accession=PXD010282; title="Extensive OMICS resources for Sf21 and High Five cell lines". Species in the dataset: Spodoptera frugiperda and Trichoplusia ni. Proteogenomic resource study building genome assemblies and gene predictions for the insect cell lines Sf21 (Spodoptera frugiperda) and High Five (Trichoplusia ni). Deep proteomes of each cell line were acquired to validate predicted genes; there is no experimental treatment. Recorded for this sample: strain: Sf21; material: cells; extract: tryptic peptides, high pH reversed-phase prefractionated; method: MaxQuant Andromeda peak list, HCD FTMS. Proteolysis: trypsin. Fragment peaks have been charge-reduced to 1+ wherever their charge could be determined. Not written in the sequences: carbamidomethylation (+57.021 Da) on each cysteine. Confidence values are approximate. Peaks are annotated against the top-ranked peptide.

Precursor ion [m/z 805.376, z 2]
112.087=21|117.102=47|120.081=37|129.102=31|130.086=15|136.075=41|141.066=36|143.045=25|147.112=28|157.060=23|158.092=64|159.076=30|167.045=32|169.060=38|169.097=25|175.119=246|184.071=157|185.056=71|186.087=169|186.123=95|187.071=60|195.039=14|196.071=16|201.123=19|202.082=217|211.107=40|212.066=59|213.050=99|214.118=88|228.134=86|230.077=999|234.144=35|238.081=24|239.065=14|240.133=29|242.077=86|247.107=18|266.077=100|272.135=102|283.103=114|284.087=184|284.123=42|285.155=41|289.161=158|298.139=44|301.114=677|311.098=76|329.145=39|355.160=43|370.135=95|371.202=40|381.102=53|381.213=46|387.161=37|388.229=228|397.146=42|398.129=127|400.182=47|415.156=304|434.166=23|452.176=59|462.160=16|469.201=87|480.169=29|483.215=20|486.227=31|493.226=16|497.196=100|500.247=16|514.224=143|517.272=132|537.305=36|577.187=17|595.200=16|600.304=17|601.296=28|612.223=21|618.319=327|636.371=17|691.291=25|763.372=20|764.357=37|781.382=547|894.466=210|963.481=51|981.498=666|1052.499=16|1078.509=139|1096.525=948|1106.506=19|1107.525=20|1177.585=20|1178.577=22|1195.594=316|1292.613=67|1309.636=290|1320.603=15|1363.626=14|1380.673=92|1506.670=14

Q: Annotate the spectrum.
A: 175.119 y1; 289.161 y2; 388.229 y3; 517.272 y4; 618.319 y5; 781.382 y6; 894.466 y7; 981.498 y8; 1096.525 y9; 1195.594 y10; 1309.636 y11; 1380.673 y12; 230.077 b2; 301.114 b3; 415.156 b4; 514.224 b5; 158.092 y1-NH3; 272.135 y2-NH3; 371.202 y3-NH3; 500.247 y4-NH3; 600.304 y5-H2O; 601.296 y5-NH3; 763.372 y6-H2O; 764.357 y6-NH3; 963.481 y8-H2O; 1078.509 y9-H2O; 1177.585 y10-H2O; 1178.577 y10-NH3; 1292.613 y11-NH3; 212.066 b2-H2O; 213.050 b2-NH3; 283.103 b3-H2O; 284.087 b3-NH3; 397.146 b4-H2O; 398.129 b4-NH3; 497.196 b5-NH3; 612.223 b6-NH3; 202.082 a2; 387.161 a4; 486.227 a5; 159.076 DA-CO internal; 186.087 AN internal; 186.123 NV-CO internal; 187.071 DA internal; 201.123 SL internal; 214.118 NV internal; 285.155 ANV internal; 329.145 NVD internal; 400.182 DANV internal; 493.226 YTEV internal; 112.087 R-NH3 immonium; 136.075 Y immonium

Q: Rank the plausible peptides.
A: NDANVDSLYTEVNR (0.99)

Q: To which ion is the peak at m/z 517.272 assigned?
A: Peak at m/z 517.272, assigned y4: the last 4 residues (EVNR), charge 1+.

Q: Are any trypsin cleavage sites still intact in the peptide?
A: No missed sites.

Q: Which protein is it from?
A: Ribosome biogenesis protein BMS1 homolog (LOC118276205, A0A9R0ER31, Spodoptera frugiperda), residues 1009 to 1022.

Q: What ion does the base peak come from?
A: The identity of the m/z 230.077 peak is b2: the first 2 residues (ND), charge 1+.